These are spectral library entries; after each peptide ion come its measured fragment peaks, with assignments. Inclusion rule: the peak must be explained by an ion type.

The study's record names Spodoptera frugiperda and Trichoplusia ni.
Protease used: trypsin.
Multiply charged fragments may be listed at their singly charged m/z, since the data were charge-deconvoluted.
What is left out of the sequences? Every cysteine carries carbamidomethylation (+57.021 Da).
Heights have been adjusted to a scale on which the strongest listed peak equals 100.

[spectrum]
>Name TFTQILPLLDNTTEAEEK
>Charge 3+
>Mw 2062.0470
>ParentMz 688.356
# ProductMz, Abundance, ion
120.081, 11, Imm-F
129.102, 34, y1-H2O+
147.113, 6, y1+
183.149, 26, int. LP-CO
201.124, 19, int. LD-CO
211.145, 27, int. LP
212.103, 6, int. TQ-H2O
221.129, 76, a2+
227.178, 7, int. IL
229.120, 6, int. LD
230.077, 6, int. DN
230.114, 43, int. TQ
249.124, 34, b2+
258.146, 6, y2-H2O+
276.156, 18, y2+
324.229, 5, int. ILP
343.198, 20, int. TQI
405.200, 7, y3+
439.258, 27, int. PLLD
456.281, 8, int. TQIL
460.218, 20, b4-H2O+
476.233, 36, y4+
478.228, 11, b4+
573.301, 26, b5-H2O+
574.277, 14, b5-NH3+
591.313, 45, b5+
605.282, 21, y5+
671.330, 9, y12-H2O++
686.386, 22, b6-H2O+
704.400, 29, b6+
706.328, 36, y6+
801.446, 7, b7+
807.376, 25, y7+
896.526, 7, b8-H2O+
904.392, 10, y8-NH3+
921.410, 41, y8+
1018.414, 35, y9-H2O+
1036.443, 100, y9+
1132.505, 8, y10-NH3+
1149.521, 51, y10+
1342.644, 9, y12-NH3+
1359.656, 31, y12+
Match probability: 99%

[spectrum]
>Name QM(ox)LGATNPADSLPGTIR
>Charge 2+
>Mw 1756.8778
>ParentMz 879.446
# ProductMz, Abundance, ion
175.119, 5, y1+
212.104, 3, b2-CH4SO+
216.097, 2, int. TN
258.091, 4, b2-H2O+
259.075, 10, b2-NH3+
276.102, 11, b2+
284.124, 2, int. PAD
288.203, 2, y2+
325.187, 4, b3-CH4SO+
371.175, 3, b3-H2O+
372.159, 9, b3-NH3+
389.185, 3, b3+
428.198, 2, b4-H2O+
429.181, 22, b4-NH3+
446.206, 2, b4+
446.273, 3, y4+
499.234, 3, b5-H2O+
500.219, 6, b5-NH3+
526.300, 7, y5-NH3+
543.326, 38, y5+
600.281, 1, b6-H2O+
601.266, 3, b6-NH3+
656.410, 5, y6+
714.324, 2, b7-H2O+
715.315, 1, b7-NH3+
732.337, 2, b7+
743.441, 31, y7+
858.472, 11, y8+
929.508, 8, y9+
997.448, 1, b10-H2O+
1008.556, 3, y10-H2O+
1026.559, 100, y10+
1140.601, 31, y11+
1223.641, 1, y12-H2O+
1241.649, 34, y12+
1312.686, 12, y13+
1351.704, 1, y14-H2O+
1352.692, 2, y14-NH3+
1369.708, 33, y14+
1465.773, 1, y15-NH3+
1482.790, 30, y15+
Match probability: 99%

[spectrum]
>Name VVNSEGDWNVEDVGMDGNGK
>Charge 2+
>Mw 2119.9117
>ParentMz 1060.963
# ProductMz, Abundance, ion
171.149, 46, a2+
199.144, 18, b2+
202.084, 17, int. NS
204.135, 13, y2+
313.187, 15, b3+
318.181, 13, y3+
375.199, 49, y4+
490.225, 40, y5+
621.271, 14, y6+
678.284, 100, y7+
777.357, 63, y8+
892.388, 66, y9+
1003.407, 14, y10-H2O+
1021.428, 77, y10+
1120.502, 20, y11+
1234.548, 34, y12+
1592.672, 21, y15+
Match probability: 99%

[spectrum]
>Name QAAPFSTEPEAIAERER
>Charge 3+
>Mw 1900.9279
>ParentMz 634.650
# ProductMz, Abundance, ion
120.081, 2, Imm-F
171.077, 2, int. ST-H2O
172.108, 3, a2+
175.119, 2, y1+
182.093, 5, b2-H2O+
183.077, 3, b2-NH3+
189.087, 1, int. ST
200.103, 9, b2+
217.134, 6, int. PF-CO
245.129, 2, int. PF
253.130, 5, b3-H2O+
254.112, 4, b3-NH3+
271.141, 7, b3+
332.161, 1, int. PFS
460.264, 1, y3+
584.289, 2, b6-H2O+
643.313, 1, y5-NH3+
685.331, 2, b7-H2O+
807.900, 4, y14-NH3++
844.462, 3, y7+
1070.559, 21, y9+
1199.606, 4, y10+
1300.649, 9, y11+
1370.659, 1, y12-NH3+
1387.682, 38, y12+
1516.732, 2, y13-H2O+
1534.751, 30, y13+
1613.790, 3, y14-H2O+
1631.804, 100, y14+
1685.822, 2, y15-NH3+
1702.843, 33, y15+
1773.886, 6, y16+
Match probability: 99%